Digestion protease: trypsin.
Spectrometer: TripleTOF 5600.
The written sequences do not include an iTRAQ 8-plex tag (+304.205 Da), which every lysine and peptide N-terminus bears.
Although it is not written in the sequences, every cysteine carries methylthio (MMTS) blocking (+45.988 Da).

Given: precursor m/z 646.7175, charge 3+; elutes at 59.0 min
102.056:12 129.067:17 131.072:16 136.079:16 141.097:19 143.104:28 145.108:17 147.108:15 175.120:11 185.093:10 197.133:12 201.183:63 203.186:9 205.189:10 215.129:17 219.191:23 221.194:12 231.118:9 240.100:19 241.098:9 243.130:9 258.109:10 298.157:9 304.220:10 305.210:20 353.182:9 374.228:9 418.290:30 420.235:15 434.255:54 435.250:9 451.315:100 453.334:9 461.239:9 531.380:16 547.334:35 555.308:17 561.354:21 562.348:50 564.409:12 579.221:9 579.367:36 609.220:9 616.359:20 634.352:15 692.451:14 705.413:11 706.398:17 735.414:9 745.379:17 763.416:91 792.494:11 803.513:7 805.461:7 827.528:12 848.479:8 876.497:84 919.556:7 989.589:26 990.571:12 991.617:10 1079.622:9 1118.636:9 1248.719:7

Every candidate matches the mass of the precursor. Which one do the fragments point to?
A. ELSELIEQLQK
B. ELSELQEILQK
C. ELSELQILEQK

A, ELSELIEQLQK. b and y ion matches: 9 for A, 7 for B and 6 for C.

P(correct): 0.99
Identified fragments: {"451.315": "y1", "579.367": "y2", "692.451": "y3", "434.255": "b1", "547.334": "b2", "763.416": "b4", "876.497": "b5", "989.589": "b6", "1118.636": "b7", "562.348": "y2-NH3", "616.359": "b3-H2O", "735.414": "a4", "240.100": "EQ-H2O internal", "258.109": "EQ internal", "102.056": "E immonium", "305.210": "whole tag"}